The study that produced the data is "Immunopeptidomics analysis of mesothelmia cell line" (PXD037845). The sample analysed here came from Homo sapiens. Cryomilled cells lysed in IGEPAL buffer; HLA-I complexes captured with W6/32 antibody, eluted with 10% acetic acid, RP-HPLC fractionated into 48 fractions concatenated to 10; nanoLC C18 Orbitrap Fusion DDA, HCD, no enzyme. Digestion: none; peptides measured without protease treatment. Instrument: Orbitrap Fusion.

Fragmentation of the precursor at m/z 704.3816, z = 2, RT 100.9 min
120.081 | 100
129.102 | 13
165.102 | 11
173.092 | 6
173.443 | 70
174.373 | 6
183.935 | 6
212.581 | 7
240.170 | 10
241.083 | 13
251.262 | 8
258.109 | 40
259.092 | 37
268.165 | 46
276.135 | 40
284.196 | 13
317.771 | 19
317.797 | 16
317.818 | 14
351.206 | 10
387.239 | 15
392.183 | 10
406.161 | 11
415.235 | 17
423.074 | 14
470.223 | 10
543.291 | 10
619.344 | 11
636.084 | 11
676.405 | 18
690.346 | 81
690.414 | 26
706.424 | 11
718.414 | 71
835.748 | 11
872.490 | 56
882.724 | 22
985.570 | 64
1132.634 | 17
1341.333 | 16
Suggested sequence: KVIDYVPGIFQE, fairly high
Modifications: none
Precursor mass error: +2.9 ppm
Matched intensity: 64%
Source protein: Protein mono-ADP-ribosyltransferase TIPARP (TIPARP, Q7Z3E1)
Protein positions: 180-191
Species: Homo sapiens
Stretches of unproven order: K1-Y5, P7-G8, Q11-E12
Ions assigned: Imm-F at 120.08 | y2-H2O at 258.11 | y2-NH3 at 259.09 | internal-PGI at 268.17 | internal-FQ at 276.14 | internal-IDY at 392.18 | y3-NH3 at 406.16 | internal-PGIF at 415.24 | internal-PGIFQ at 543.29 | b5 at 619.34 | y6 at 690.35 | a6 at 690.41 | b6 at 718.41 | b8 at 872.49 | b9 at 985.57 | b10 at 1132.63